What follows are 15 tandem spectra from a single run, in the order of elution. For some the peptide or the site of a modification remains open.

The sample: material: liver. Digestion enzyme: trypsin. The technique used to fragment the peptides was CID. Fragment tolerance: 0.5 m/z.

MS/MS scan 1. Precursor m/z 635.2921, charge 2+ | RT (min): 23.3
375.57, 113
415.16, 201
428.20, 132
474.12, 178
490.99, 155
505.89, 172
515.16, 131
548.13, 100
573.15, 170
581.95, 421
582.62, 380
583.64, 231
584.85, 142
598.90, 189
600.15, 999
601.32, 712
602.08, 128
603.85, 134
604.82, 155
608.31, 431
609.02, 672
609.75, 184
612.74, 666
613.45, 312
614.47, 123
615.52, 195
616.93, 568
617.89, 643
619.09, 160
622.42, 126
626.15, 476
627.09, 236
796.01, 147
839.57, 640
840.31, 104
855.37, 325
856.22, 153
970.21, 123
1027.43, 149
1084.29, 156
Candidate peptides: unknown

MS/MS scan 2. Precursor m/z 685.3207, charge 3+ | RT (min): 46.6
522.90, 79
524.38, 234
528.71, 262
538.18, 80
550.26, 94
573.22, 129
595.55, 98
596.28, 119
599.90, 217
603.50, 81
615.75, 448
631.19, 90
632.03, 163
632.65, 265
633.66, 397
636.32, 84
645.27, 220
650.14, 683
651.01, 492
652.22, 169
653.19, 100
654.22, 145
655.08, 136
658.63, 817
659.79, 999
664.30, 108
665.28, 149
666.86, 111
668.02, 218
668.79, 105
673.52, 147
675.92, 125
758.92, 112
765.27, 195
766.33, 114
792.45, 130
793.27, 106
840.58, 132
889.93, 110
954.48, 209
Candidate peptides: {"[Carbamidomethyl]-LRGEDGESEC[Carbamidomethyl]VINYVEK": "30%"}
Interpreted peaks:
538.18: y4
645.27: b11++
758.92: b13++
765.27: y6
766.33: y6 isotope
840.58: b14++
889.93: b15++
954.48: b16++

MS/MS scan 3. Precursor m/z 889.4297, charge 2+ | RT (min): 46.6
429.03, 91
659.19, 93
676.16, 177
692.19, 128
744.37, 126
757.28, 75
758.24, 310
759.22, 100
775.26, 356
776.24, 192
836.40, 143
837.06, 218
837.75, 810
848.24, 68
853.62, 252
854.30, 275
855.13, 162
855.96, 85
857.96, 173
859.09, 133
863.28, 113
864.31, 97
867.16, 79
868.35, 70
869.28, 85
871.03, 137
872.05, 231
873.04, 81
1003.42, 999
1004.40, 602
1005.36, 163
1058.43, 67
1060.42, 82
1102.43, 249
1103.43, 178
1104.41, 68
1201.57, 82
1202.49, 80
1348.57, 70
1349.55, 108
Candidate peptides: {"[Carbamidomethyl]-GESVM[Oxidation]VVPTLSEEEAK": "30%"}
Interpreted peaks:
659.19: b6-NH3
676.16: b6
692.19: y6
757.28: b7-H2O
775.26: b7
776.24: b7 isotope
854.30: b8-H2O
855.13: b8-H2O isotope
1003.42: y9
1004.40: y9 isotope
1058.43: a10
1102.43: y10
1103.43: y10 isotope
1201.57: y11
1348.57: y12

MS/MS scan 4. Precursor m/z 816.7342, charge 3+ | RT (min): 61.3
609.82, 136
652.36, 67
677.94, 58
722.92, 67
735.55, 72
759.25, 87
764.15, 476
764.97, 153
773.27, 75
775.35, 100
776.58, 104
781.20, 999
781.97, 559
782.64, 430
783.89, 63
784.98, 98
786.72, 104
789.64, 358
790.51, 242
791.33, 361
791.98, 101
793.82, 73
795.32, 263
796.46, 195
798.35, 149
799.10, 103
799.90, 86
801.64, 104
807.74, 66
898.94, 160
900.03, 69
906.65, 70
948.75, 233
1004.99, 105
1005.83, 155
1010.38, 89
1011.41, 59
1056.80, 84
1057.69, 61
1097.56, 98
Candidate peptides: {"[Carbamidomethyl]-TPALIVYGDQDPMGSSSFQHLK": "25%"}
Interpreted peaks:
609.82: y11++
652.36: b6
759.25: y6
764.15: y21+++
898.94: y16++
948.75: y17++
1004.99: y18++

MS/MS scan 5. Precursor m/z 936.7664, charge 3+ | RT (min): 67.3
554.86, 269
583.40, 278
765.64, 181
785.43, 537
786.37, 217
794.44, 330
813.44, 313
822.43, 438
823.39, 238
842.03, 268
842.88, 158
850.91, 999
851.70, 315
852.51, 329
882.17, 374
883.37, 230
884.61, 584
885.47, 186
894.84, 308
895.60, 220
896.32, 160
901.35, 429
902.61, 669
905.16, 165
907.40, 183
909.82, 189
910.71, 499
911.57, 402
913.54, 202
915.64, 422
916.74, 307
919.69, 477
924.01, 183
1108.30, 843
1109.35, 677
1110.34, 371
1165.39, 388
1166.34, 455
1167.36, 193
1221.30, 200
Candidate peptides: {"[Carbamidomethyl]-FPTLEHC[Carbamidomethyl]TTGGESLLPEEYEQWK": "25%", "FPTLEH[Carbamidomethyl]C[Carbamidomethyl]TTGGESLLPEEYEQWK": "5%"}
Same sequence; the site is what is uncertain.
Interpreted peaks (best match):
554.86: y8++
794.44: b14++
842.03: b15-H2O++
850.91: b15++
882.17: y6
1108.30: y8
1109.35: y8 isotope

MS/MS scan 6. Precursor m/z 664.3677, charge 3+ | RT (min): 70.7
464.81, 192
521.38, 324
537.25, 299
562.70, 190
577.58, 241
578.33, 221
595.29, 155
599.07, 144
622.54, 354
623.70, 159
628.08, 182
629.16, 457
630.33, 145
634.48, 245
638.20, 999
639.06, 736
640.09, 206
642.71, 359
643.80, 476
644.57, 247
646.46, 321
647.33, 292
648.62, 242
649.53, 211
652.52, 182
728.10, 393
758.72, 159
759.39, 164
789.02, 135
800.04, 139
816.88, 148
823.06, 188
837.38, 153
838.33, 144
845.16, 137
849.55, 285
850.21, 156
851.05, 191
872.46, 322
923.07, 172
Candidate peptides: not identified

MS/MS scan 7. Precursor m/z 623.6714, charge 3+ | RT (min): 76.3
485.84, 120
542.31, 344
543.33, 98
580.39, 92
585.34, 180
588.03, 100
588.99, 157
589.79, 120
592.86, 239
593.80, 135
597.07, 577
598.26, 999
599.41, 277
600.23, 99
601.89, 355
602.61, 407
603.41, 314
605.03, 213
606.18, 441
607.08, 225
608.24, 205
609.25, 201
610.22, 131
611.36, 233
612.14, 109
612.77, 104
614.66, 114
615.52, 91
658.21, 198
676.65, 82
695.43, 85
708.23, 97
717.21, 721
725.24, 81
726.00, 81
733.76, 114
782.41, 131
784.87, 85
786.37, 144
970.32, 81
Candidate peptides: no reliable match

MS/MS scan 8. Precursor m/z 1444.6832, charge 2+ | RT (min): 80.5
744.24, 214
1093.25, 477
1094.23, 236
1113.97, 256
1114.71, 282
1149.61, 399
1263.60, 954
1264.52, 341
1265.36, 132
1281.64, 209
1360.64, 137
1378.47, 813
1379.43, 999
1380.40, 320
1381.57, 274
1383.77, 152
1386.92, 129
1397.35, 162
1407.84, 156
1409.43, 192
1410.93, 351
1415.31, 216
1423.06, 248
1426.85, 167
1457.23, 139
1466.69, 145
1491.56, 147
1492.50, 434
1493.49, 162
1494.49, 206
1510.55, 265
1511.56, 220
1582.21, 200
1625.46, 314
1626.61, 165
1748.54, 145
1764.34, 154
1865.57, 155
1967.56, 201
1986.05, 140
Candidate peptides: {"FNTDIAPYTTC[Carbamidomethyl]LIN[Deamidated]GIYWEQNTPR": "90%"}
Interpreted peaks:
744.24: y6
1093.25: y8
1094.23: y8 isotope
1113.97: y18++
1149.61: y19++
1263.60: y10 or y21++
1378.47: y11
1379.43: b12-H2O
1380.40: b12-H2O isotope
1397.35: b12
1491.56: y12
1492.50: b13-H2O
1493.49: b13-H2O isotope
1510.55: b13
1511.56: b13 isotope
1625.46: b14
1626.61: b14 isotope
1865.57: y15

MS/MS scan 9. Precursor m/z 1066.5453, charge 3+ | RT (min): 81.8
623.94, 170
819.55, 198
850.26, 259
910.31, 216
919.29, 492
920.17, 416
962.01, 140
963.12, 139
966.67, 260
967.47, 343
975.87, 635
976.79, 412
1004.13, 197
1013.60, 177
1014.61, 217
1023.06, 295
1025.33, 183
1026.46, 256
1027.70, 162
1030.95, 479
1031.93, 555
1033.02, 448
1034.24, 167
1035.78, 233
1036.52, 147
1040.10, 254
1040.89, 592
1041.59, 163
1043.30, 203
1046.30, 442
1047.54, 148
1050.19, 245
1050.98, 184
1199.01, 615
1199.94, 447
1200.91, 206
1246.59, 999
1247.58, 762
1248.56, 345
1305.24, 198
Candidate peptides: {"LESEETIVLEAHDAQGDIPVTVTVQDFLK as its M+1 isotope": "50%"}
Interpreted peaks:
623.94: y11++
850.26: y7
910.31: b17-H2O++
919.29: b17++
975.87: b18++
1246.59: y11
1247.58: y11 isotope
1305.24: y24++

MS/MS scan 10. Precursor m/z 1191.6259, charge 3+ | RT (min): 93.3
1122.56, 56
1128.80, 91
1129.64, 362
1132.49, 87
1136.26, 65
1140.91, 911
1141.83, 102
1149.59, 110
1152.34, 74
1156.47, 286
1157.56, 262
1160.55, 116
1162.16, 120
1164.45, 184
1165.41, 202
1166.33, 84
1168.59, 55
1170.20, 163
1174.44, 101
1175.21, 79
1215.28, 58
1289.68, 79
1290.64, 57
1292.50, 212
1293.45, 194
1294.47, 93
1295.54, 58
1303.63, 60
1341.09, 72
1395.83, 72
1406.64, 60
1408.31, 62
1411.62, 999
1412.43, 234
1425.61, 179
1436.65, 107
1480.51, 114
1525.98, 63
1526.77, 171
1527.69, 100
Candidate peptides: none found

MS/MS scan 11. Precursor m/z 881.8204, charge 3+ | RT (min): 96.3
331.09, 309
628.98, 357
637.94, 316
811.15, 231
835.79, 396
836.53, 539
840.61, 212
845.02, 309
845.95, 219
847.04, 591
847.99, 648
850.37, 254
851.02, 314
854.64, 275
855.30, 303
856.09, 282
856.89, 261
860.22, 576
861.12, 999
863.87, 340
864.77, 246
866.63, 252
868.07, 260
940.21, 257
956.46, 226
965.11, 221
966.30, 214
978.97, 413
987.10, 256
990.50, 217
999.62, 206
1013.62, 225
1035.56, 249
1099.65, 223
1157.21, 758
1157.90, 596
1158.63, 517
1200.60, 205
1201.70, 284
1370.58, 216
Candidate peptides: {"[Carbamidomethyl]-IRLIDMLSEAGLPVIEATSFVSPK": "35%"}
Interpreted peaks:
331.09: y3
628.98: b11++
637.94: y12++
836.53: y8
866.63: y17++
940.21: b17++
990.50: b18++
999.62: b8
1157.21: b21++
1200.60: b22++

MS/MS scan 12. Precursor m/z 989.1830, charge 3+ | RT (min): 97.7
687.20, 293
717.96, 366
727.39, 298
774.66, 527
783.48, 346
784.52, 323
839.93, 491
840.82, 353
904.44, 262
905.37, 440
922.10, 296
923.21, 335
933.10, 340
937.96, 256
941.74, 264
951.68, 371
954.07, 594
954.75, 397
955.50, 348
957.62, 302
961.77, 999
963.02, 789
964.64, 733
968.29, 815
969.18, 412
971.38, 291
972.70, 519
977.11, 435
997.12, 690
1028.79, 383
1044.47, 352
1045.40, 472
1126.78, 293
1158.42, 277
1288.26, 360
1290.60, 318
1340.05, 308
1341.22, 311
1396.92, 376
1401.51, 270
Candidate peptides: {"[Carbamidomethyl]-LGDPAEYAHLVQTIIENPFLNGEVIR": "30%"}
Interpreted peaks:
687.20: y6
783.48: b14++
839.93: b15++
904.44: b16++
961.77: b17++
1044.47: y9
1158.42: y10
1290.60: b23++
1340.05: b24++

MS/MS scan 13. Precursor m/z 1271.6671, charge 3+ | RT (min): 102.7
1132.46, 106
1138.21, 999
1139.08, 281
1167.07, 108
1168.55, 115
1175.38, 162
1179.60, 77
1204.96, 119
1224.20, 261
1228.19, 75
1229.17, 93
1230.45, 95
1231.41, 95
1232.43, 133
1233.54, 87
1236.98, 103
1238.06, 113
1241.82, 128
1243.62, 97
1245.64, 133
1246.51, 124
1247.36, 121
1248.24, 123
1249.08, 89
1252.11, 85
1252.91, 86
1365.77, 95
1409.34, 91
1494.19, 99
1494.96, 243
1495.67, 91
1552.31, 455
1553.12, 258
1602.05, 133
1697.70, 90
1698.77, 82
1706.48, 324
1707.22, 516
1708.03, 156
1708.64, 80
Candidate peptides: {"EASIPIVN[Deamidated]GLSDLYHPIQILADYLTLQEHYGSLK as its M+1 isotope": "55%"}
Interpreted peaks:
1138.21: y30+++
1179.60: b12-H2O
1204.96: y32+++
1252.11: y21++
1365.77: y23++
1409.34: y24++
1494.19: y26++
1706.48: y30++

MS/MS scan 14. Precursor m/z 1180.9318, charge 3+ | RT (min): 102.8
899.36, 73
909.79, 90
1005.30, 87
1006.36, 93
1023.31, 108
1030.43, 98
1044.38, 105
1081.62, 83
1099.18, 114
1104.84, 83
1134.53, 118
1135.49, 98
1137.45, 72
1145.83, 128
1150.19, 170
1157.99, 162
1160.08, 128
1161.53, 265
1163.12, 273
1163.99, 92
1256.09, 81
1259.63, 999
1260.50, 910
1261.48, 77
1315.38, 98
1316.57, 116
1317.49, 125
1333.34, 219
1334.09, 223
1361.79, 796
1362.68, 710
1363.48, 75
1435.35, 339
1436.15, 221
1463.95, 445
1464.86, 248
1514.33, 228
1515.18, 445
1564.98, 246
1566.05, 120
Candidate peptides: {"LDALTTGFGFPVGAATLADEVGVDVAQH[Carbamidomethyl]VAEDLGK": "10%", "LDALTTGFGFPVGAATLAD[Carbamidomethyl]EVGVDVAQHVAEDLGK": "5%", "LDALTTGFGFPVGAATLADE[Carbamidomethyl]VGVDVAQHVAEDLGK": "5%", "LDALTTGFGFPVGAATLADEVGVDVAQHVAED[Carbamidomethyl]LGK": "5%"}
Same sequence; the site is what is uncertain.
Interpreted peaks (best match):
1137.45: y34-H2O+++
1161.53: y23++
1259.63: y25++
1333.34: y26++
1361.79: y27++
1435.35: y28++
1463.95: y29++
1514.33: y30++
1564.98: y31++

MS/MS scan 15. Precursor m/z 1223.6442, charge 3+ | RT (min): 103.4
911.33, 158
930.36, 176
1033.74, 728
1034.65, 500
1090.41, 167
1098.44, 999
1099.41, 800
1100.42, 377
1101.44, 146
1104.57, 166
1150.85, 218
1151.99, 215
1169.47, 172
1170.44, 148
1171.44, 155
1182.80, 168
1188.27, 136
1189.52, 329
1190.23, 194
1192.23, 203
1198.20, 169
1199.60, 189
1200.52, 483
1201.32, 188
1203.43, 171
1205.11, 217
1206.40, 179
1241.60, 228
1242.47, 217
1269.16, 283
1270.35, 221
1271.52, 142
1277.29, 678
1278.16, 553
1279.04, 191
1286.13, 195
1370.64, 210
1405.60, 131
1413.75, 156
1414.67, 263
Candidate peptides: none found